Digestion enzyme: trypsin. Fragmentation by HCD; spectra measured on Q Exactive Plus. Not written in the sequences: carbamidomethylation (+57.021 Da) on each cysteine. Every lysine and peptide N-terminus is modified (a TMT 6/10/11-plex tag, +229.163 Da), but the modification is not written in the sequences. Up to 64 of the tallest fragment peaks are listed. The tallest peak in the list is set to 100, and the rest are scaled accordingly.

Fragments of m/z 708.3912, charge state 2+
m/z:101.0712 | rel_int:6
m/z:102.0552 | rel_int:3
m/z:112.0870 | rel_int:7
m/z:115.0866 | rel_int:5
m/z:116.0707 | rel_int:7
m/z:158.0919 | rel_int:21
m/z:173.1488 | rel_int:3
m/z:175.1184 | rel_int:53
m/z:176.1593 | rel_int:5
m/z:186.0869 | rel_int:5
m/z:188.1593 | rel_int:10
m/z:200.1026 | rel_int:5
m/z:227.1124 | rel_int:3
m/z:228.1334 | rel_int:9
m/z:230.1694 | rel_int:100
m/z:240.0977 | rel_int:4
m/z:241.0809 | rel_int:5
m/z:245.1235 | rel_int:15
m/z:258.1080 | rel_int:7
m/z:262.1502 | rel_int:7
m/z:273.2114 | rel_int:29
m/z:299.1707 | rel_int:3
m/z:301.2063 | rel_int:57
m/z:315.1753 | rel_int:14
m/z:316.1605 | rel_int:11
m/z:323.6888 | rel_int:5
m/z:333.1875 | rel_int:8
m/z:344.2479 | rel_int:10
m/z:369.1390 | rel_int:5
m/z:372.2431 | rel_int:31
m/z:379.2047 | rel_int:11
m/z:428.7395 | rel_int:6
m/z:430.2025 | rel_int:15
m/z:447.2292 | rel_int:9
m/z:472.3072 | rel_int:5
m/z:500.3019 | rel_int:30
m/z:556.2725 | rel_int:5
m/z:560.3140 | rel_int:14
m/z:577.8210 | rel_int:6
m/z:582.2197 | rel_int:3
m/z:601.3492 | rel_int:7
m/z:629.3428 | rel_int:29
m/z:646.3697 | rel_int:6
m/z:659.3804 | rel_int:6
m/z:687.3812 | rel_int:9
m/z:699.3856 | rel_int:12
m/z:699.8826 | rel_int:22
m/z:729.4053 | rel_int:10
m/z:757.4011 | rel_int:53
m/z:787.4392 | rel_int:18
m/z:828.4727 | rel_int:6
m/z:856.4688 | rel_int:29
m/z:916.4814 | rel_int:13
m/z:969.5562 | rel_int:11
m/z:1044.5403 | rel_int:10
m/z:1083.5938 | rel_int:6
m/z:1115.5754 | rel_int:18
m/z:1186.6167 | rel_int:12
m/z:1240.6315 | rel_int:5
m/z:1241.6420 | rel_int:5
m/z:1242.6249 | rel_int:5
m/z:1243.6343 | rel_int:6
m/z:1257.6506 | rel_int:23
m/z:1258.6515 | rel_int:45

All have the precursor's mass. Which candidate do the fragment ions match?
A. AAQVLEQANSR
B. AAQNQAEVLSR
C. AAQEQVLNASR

C, AAQEQVLNASR. Count the b and y ions that match: 10 for A, 8 for B and 18 for C.

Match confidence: almost certain, 99%
Fragment matches: 230.1694: cleaved tag, 301.2063: b1, 175.1184: y1, 757.4011: b5, 372.2431: b2, 500.3019: b3, 273.2114: a1, 856.4688: b6, 629.3428: b4, 699.8826: precursor-NH3++, 158.0919: y1-NH3, 1115.5754: y10, 787.4392: y7, 245.1235: y2-NH3, 430.2025: y4-NH3, 315.1753: y3-H2O, 560.3140: y5, 916.4814: y8, 699.3856: precursor-H2O++, 316.1605: y3-NH3, 969.5562: b7, 1044.5403: y9, 344.2479: a2, 729.4053: a5, 228.1334: internal-QV, 447.2292: y4, 333.1875: y3, 258.1080: internal-QE, 262.1502: y2, 112.0870: immonium R-NH3, 601.3492: a4, 101.0712: immonium Q, 1083.5938: b8, 828.4727: a6, 659.3804: y6, 472.3072: a3, 200.1026: internal-AQ, 186.0869: internal-NA, 240.0977: internal-QE-H2O, 299.1707: internal-LNA, 102.0552: immonium E